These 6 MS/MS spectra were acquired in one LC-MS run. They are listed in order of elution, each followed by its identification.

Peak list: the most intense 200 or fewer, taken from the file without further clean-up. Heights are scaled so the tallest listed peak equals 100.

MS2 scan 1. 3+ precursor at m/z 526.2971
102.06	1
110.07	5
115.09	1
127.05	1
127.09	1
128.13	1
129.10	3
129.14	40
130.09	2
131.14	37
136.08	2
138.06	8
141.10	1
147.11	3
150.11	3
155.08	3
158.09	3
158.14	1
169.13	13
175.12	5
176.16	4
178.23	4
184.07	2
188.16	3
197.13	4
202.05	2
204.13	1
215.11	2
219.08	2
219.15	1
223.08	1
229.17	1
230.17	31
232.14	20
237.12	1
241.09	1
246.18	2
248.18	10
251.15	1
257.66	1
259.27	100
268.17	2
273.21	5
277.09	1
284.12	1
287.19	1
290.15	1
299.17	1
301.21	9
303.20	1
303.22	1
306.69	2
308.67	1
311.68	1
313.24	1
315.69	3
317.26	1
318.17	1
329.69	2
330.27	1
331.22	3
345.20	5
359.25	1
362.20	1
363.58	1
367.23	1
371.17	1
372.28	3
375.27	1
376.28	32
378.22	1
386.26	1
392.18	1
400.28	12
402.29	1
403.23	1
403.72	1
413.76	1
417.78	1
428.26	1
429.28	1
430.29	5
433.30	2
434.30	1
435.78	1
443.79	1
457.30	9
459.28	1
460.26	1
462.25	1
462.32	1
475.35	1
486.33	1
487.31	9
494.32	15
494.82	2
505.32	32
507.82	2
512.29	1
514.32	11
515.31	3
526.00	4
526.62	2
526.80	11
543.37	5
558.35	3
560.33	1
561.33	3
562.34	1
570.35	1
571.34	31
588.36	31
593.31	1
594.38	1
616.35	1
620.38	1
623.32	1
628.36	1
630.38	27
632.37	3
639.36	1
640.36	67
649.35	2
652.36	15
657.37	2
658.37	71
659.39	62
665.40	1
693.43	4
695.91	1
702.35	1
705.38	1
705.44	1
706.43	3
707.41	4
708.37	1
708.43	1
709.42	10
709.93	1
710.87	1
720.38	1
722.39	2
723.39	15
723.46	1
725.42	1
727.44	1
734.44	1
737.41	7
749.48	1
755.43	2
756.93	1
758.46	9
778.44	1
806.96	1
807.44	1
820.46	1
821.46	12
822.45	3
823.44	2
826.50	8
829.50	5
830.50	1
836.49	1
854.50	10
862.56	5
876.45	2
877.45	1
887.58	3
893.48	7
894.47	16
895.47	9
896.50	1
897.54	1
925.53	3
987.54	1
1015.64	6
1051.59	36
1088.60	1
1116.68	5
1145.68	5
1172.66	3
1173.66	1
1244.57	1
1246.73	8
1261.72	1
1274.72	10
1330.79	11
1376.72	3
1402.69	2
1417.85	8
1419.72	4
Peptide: [+229.1629]-AVGGGSPVAM[+15.9949]EK[+229.1629]
Probability correct: 0.99
Modifications: a TMT 6/10/11-plex tag on the N-terminus, oxidation on M10 and a TMT 6/10/11-plex tag on K12
Protein's organism: Bacillus subtilis
Measured neutral mass: 1575.869 Da
Labelled peaks: 658.37 -> b6, 640.36 -> b6-H2O, 659.39 -> y4-CH4SO, 129.14 -> tag reporter, 131.14 -> tag reporter, 505.32 -> y2, 376.28 -> y1, 230.17 -> intact tag, 571.34 -> b5, 588.36 -> y3-CH4SO, 630.38 -> a6, 723.39 -> y4, 652.36 -> y3, 400.28 -> b2, 514.32 -> b4, 854.50 -> b8, 457.30 -> b3, 758.46 -> y5-CH4SO, 301.21 -> b1, 487.31 -> y2-H2O, 826.50 -> a8, 737.41 -> b7-H2O, 273.21 -> a1, 372.28 -> a2, 925.53 -> b9, 268.17 -> int PVA, 755.43 -> b7, 128.13 -> tag reporter, 727.44 -> a7, 705.38 -> y4-H2O, 460.26 -> y6²⁺, 486.33 -> a4, 897.54 -> a9, 428.26 -> y6-CH4SO²⁺, 102.06 -> immonium E, 318.17 -> y3-NH3²⁺, 359.25 -> y1-NH3, 362.20 -> y4²⁺, 836.49 -> b8-H2O

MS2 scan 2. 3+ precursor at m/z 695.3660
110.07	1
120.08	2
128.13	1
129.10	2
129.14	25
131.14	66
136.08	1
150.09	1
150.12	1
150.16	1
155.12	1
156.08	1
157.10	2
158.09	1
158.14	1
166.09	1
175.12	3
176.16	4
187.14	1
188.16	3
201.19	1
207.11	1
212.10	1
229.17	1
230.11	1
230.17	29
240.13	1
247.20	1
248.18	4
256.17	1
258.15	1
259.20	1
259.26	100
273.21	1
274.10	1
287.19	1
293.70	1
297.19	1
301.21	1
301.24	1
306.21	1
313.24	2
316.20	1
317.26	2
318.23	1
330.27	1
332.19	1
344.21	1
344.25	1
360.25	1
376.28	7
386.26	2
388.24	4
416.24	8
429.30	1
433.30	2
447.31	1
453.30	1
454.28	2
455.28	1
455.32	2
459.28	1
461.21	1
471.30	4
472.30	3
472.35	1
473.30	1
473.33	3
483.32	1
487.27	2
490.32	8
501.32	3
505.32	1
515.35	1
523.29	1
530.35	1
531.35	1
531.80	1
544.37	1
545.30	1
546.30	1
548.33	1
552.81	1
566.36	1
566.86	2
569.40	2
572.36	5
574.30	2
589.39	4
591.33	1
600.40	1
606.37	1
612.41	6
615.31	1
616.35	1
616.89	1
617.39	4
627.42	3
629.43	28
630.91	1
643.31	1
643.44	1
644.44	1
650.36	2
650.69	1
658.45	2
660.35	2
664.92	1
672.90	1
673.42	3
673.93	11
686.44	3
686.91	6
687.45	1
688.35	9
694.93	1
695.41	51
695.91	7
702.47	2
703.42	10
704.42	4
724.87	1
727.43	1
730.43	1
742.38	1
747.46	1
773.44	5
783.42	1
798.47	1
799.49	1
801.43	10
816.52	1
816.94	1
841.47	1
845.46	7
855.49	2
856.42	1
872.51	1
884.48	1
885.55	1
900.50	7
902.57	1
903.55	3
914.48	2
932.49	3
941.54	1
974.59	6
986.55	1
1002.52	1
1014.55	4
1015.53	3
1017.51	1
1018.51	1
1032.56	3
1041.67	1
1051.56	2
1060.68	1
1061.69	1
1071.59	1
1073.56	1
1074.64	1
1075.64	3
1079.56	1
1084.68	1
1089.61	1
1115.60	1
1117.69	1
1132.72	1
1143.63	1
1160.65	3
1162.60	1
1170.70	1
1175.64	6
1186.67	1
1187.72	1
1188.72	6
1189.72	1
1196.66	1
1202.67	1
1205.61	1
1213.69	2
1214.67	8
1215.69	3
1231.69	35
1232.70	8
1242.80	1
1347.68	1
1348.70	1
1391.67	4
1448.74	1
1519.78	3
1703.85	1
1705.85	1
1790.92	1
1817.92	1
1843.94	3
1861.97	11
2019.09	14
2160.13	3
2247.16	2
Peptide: [+229.1629]-GTIATGDSFM[+15.9949]NDPK[+229.1629]R
Probability correct: 0.90
Modifications: a TMT 6/10/11-plex tag on the N-terminus, oxidation on M10 and a TMT 6/10/11-plex tag on K14
Protein's organism: Bacillus subtilis
Measured neutral mass: 2083.076 Da
Labelled peaks: 131.14 -> tag reporter, 230.17 -> intact tag, 629.43 -> y3, 129.14 -> tag reporter, 845.46 -> b7, 1175.64 -> y8-CH4SO, 612.41 -> y3-NH3, 572.36 -> b4, 1391.67 -> b12-CH4SO, 388.24 -> b2, 501.32 -> b3, 175.12 -> y1, 473.33 -> a3, 1519.78 -> y12-CH4SO, 932.49 -> b8, 673.42 -> b5, 1051.56 -> a9, 120.08 -> immonium F, 914.48 -> b8-H2O, 287.19 -> b1, 360.25 -> a2, 1079.56 -> b9, 730.43 -> b6, 1347.68 -> y10-CH4SO, 259.20 -> a1, 1448.74 -> y11-CH4SO, 941.54 -> y6-CH4SO, 128.13 -> tag reporter, 544.37 -> a4, 483.32 -> b3-H2O, 841.47 -> y5-NH3, 1162.60 -> b10-CH4SO, 515.35 -> y2-NH3, 158.09 -> y1-NH3, 727.43 -> y4-NH3

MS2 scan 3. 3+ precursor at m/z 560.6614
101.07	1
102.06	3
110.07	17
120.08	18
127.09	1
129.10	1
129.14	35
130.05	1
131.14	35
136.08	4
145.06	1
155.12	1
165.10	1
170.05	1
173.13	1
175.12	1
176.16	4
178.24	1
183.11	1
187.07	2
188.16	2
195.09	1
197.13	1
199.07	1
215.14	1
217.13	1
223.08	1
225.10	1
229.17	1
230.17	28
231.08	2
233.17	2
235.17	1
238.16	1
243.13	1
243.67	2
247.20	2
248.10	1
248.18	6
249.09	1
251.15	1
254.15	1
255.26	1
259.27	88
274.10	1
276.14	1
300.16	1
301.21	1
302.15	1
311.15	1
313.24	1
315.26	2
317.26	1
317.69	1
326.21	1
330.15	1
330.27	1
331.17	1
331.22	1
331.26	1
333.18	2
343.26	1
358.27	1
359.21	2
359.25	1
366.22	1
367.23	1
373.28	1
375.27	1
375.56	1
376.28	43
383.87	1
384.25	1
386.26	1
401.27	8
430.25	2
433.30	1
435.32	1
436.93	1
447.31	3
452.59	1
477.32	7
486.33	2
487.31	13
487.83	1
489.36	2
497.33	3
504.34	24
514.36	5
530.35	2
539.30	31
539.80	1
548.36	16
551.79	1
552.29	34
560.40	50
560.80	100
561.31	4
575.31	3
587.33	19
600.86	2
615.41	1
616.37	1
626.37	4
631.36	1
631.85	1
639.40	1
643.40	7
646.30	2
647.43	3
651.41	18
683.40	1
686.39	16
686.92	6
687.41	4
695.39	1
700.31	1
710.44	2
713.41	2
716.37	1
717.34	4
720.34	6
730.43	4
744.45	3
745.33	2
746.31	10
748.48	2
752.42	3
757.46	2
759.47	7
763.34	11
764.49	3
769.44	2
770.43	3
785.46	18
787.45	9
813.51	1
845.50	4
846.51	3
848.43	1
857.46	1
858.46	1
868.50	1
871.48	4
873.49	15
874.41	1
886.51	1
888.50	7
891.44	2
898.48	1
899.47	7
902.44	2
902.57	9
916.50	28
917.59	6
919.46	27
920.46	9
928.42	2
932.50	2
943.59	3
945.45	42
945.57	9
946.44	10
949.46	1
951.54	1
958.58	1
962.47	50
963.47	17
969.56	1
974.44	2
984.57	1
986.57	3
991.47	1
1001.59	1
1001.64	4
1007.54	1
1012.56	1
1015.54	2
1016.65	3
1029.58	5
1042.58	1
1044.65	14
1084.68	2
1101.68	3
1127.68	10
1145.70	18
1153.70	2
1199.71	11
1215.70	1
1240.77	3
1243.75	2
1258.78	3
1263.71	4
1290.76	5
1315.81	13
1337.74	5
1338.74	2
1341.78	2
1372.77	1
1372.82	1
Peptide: [+229.1629]-EIDVVM[+15.9949]TVATK[+229.1629]
Probability correct: 0.90
Modifications: a TMT 6/10/11-plex tag on the N-terminus, oxidation on M6 and a TMT 6/10/11-plex tag on K11
Protein's organism: Bacillus subtilis
Measured neutral mass: 1678.962 Da
Labelled peaks: 376.28 -> y1, 129.14 -> tag reporter, 131.14 -> tag reporter, 230.17 -> intact tag, 587.33 -> b3, 785.46 -> b5, 548.36 -> y3, 686.39 -> b4, 477.32 -> y2, 647.43 -> y4, 102.06 -> immonium E, 748.48 -> y5, 530.35 -> y3-H2O, 757.46 -> a5, 1015.54 -> b7-H2O, 932.50 -> b6, 359.21 -> b1, 358.27 -> y1-H2O, 359.25 -> y1-NH3, 868.50 -> b6-CH4SO, 331.22 -> a1

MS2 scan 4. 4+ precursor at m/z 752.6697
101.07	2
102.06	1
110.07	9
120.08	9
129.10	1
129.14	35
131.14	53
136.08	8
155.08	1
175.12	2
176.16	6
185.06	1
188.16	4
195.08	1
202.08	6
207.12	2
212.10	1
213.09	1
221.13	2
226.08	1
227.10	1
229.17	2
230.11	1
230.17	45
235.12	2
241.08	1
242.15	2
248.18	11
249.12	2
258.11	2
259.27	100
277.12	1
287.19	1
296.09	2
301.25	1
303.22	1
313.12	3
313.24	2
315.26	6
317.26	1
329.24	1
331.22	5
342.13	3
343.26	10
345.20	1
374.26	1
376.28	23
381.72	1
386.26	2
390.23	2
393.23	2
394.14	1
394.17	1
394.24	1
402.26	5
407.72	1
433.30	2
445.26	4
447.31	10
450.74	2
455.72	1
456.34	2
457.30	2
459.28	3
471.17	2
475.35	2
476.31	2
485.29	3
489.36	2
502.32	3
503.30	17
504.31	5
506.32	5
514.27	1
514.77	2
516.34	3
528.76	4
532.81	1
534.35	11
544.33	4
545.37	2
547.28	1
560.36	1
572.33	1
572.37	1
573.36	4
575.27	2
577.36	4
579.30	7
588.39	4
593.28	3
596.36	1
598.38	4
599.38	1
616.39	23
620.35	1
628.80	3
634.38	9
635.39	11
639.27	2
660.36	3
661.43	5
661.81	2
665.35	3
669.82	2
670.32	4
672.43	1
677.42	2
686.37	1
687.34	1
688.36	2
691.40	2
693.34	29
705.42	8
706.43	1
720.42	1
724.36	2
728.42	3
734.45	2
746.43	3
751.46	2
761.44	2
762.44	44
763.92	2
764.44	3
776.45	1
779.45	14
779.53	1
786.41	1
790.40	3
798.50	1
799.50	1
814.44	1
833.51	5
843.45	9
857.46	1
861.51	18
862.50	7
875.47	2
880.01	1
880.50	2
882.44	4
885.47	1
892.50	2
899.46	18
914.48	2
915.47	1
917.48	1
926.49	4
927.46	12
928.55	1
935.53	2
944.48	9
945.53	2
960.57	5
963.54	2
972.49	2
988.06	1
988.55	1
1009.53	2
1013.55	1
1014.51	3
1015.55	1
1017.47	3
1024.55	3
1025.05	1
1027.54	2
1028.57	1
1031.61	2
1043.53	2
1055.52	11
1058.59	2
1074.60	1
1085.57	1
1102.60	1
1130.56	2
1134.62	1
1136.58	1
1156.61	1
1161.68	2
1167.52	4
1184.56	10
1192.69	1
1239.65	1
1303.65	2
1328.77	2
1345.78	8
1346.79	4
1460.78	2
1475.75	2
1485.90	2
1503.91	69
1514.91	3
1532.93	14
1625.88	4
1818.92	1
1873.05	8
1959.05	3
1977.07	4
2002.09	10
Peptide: [+229.1629]-LYAGAGVVAGSK[+229.1629]PEDELQETSAK[+229.1629]
Probability correct: 0.99
Modifications: a TMT 6/10/11-plex tag on the N-terminus, a TMT 6/10/11-plex tag on K12 and a TMT 6/10/11-plex tag on K23
Protein's organism: Bacillus subtilis
Measured neutral mass: 3006.650 Da
Labelled peaks: 131.14 -> tag reporter, 230.17 -> intact tag, 762.44 -> b6, 129.14 -> tag reporter, 376.28 -> y1, 861.51 -> b7, 1532.93 -> b12, 635.39 -> y4, 534.35 -> y3, 447.31 -> y2, 343.26 -> b1, 634.38 -> b4, 705.42 -> b5, 136.08 -> immonium Y, 315.26 -> a1, 506.32 -> b2, 833.51 -> a7, 960.57 -> b8, 577.36 -> b3, 1977.07 -> y14, 573.36 -> int AGSK[+229.1629], 764.44 -> y5, 1514.91 -> b12-H2O, 1024.55 -> y15²⁺, 516.34 -> y3-H2O, 746.43 -> y5-H2O, 1959.05 -> y14-H2O, 342.13 -> int PED, 502.32 -> int GSK[+229.1629], 101.07 -> immonium Q, 471.17 -> int PEDE, 892.50 -> y6, 875.47 -> y6-NH3, 1475.75 -> y11, 1058.59 -> b17²⁺, 677.42 -> a5, 1031.61 -> b9, 1015.55 -> y15-H2O²⁺, 1134.62 -> y8, 102.06 -> immonium E, 1025.05 -> y15²⁺ isotope, 880.01 -> b14²⁺
Probable second peptide in the scan: [+229.1629]-GVADNQAEIIAC[+57.0215]VGNFHGR (3+), giving 175.12 -> y1, 386.26 -> b2, 457.30 -> b3, 572.33 -> b4, 686.37 -> b5, 687.34 -> y6, 885.47 -> b7, 1014.51 -> b8, 1017.47 -> y9, 1130.56 -> y10

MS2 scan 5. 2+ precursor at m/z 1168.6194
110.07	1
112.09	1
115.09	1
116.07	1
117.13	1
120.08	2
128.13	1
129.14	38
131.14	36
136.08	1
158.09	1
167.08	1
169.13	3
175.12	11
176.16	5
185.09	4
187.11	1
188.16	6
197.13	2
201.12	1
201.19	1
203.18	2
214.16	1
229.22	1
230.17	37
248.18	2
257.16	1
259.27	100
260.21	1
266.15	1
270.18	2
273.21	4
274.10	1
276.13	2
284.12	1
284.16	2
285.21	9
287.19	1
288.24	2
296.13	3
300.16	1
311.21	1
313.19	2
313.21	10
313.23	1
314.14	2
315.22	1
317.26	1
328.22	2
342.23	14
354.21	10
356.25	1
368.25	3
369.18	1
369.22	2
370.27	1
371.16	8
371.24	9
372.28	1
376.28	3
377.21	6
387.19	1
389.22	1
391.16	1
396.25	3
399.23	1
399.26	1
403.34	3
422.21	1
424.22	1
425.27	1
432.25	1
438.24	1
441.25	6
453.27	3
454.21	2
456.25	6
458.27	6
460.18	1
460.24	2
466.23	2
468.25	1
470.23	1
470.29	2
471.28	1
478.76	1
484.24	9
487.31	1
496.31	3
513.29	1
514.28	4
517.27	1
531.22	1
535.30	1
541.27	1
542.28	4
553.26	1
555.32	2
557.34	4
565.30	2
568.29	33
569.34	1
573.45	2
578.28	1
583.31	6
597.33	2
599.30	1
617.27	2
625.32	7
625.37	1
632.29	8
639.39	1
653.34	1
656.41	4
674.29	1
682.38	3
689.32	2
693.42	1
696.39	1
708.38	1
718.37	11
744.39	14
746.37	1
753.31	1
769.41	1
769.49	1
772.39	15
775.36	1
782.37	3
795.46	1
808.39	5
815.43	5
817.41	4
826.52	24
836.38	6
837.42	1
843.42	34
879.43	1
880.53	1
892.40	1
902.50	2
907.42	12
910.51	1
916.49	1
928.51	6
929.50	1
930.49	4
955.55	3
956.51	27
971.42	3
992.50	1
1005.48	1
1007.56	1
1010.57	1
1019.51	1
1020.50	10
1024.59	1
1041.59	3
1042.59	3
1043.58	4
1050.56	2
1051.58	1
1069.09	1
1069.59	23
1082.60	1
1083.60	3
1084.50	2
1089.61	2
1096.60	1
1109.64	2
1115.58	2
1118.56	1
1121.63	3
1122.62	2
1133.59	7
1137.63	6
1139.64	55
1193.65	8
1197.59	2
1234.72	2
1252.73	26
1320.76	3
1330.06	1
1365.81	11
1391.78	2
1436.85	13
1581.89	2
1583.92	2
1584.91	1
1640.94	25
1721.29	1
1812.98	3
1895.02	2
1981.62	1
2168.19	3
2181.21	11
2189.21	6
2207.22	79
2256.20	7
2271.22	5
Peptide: [+229.1629]-M[+15.9949]M[+15.9949]GDGFAILPSEGIVVSPVR
Probability correct: 0.90
Modifications: a TMT 6/10/11-plex tag on the N-terminus, oxidation on M1 and oxidation on M2
Protein's organism: Bacillus subtilis
Measured neutral mass: 2335.224 Da
Labelled peaks: 1139.64 -> y11, 129.14 -> tag reporter, 230.17 -> intact tag, 131.14 -> tag reporter, 1252.73 -> y12, 1640.94 -> y16, 826.52 -> y8, 1436.85 -> y14, 907.42 -> b7-CH4SO, 1365.81 -> y13, 175.12 -> y1, 1020.50 -> b8-CH4SO, 354.21 -> y3-NH3, 484.24 -> int PSEGI, 371.24 -> y3, 632.29 -> b4-CH4SO, 371.16 -> int PSEG, 1133.59 -> b9-CH4SO, 583.31 -> int PSEGIV, 377.21 -> b1, 836.38 -> b6-CH4SO, 458.27 -> y4, 441.25 -> y4-NH3, 557.34 -> y5, 656.41 -> y6, 955.55 -> y9, 971.42 -> b7, 1812.98 -> y18, 1121.63 -> y11-H2O, 296.13 -> int PSE-H2O, 1122.62 -> y11-NH3, 1084.50 -> b8, 1234.72 -> y12-H2O, 276.13 -> int GFA, 460.24 -> b2-CH4SO, 314.14 -> int PSE, 1197.59 -> b9, 284.16 -> int VSP, 689.32 -> b5-CH4SO, 1583.92 -> y15, 270.18 -> int GIV, 120.08 -> immonium F, 257.16 -> y2-NH3, 274.10 -> int SEG, 753.31 -> b5, 389.22 -> int GFAI, 769.49 -> y7, 158.09 -> y1-NH3, 399.23 -> int EGIV, 1024.59 -> y10-H2O, 517.27 -> b3-CH4SO, 300.16 -> int EGI, 1584.91 -> y15 isotope, 266.15 -> int VSP-H2O, 639.39 -> y6-NH3, 387.19 -> int SEGI, 112.09 -> immonium R-NH3, 553.26 -> a3, 128.13 -> tag reporter, 513.29 -> y10-NH3²⁺, 391.16 -> int DGFA

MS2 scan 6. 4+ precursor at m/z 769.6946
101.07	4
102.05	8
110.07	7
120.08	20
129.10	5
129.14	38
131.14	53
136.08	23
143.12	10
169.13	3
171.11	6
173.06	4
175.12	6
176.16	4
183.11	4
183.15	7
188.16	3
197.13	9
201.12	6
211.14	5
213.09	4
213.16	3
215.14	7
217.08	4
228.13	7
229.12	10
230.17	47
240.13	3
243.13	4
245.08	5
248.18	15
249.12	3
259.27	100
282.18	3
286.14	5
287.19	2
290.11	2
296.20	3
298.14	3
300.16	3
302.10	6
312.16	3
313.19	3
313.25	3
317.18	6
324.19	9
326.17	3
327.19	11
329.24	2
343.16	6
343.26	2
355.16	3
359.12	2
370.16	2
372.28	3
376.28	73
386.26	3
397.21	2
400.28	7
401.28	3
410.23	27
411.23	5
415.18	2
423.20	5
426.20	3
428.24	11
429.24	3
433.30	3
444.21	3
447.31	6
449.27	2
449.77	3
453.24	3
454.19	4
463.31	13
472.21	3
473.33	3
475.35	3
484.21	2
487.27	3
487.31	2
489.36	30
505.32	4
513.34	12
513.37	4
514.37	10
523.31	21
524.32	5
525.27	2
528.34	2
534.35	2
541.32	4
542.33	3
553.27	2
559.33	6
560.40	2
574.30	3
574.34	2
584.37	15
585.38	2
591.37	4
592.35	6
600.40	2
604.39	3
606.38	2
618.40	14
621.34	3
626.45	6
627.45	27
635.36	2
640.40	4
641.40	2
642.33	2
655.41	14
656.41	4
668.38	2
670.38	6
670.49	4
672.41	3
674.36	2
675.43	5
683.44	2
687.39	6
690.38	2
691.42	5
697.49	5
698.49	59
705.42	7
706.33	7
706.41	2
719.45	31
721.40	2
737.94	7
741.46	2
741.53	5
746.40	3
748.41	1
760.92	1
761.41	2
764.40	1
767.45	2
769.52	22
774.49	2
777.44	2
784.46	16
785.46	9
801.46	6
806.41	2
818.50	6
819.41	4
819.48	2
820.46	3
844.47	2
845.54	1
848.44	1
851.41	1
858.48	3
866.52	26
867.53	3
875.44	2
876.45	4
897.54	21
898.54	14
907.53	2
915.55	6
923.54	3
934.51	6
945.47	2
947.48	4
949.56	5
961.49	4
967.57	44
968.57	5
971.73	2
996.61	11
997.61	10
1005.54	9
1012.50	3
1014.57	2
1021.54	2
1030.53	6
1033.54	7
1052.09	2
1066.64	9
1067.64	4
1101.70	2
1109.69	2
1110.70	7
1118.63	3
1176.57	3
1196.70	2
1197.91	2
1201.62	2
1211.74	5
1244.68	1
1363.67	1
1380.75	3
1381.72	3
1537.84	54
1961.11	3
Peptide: [+229.1629]-YAGAIIIADEIK[+229.1629]EDAAQAVADLK[+229.1629]
Probability correct: 0.90
Modifications: a TMT 6/10/11-plex tag on the N-terminus, a TMT 6/10/11-plex tag on K12 and a TMT 6/10/11-plex tag on K23
Protein's organism: Bacillus subtilis
Measured neutral mass: 3074.749 Da
Labelled peaks: 376.28 -> y1, 131.14 -> tag reporter, 230.17 -> intact tag, 129.14 -> tag reporter, 489.36 -> y2, 136.08 -> immonium Y, 102.05 -> immonium E, 705.42 -> b5, 818.50 -> b6, 915.55 -> y13²⁺, 675.43 -> y4, 101.07 -> immonium Q, 1961.11 -> b14, 604.39 -> y3, 923.54 -> b13²⁺, 774.49 -> y5, 1052.09 -> b16²⁺, 845.54 -> y6

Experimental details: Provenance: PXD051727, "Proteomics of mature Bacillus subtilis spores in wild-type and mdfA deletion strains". The sample comes from Bacillus subtilis PY79. Sample conditions: strain: PY79; material: mature spores; extract: high pH reversed-phase peptide fraction; fraction: 4. Digestion protease: trypsin. Mass spectrometer: Orbitrap Fusion.